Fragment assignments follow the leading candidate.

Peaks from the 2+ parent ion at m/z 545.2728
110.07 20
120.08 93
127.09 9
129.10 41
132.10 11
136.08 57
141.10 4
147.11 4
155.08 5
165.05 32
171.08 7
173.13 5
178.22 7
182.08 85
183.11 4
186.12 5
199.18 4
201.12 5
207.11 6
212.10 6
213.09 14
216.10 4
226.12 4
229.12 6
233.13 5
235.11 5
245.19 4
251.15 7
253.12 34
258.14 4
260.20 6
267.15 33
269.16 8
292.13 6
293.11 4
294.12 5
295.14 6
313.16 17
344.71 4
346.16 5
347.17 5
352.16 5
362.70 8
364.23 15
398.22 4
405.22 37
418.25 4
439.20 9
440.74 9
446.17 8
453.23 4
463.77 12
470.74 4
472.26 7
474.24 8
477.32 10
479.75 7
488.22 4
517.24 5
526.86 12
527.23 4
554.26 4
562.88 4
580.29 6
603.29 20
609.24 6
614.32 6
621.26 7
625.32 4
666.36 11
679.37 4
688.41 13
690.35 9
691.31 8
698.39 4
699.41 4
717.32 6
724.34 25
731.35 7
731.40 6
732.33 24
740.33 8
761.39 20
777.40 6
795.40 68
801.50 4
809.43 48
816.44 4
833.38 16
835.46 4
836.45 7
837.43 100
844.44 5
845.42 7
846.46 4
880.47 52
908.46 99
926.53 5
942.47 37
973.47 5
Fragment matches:
182.08 y1
253.12 y2
666.36 y6
795.40 y7
942.47 y8
295.14 b2
580.29 b4
724.34 b6
837.43 b7
908.46 b8
235.11 y2-H2O
777.40 y7-H2O
267.15 a2
809.43 a7
880.47 a8
258.14 SGL internal
120.08 imm(F)
136.08 imm(Y)
Candidates, best first:
#1 FFERSGLAY (99%)
Formula: C52H72N12O14
Calculated monoisotopic mass: 1088.5291 Da
Share of listed intensity explained: 53%
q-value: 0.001
Protein: Leupaxin (LPXN, O60711)
Location: 190-198
Residues the ladder does not order: S5-G6

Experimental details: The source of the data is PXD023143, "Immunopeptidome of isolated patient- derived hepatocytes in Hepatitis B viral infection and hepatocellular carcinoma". The sample was taken from Homo sapiens. Conditions of this sample: extract: HLA-I bound peptides (immunoprecipitation). Proteolytic digestion was not part of the sample preparation. Note that the data were acquired on Orbitrap Fusion Lumos with HCD fragmentation.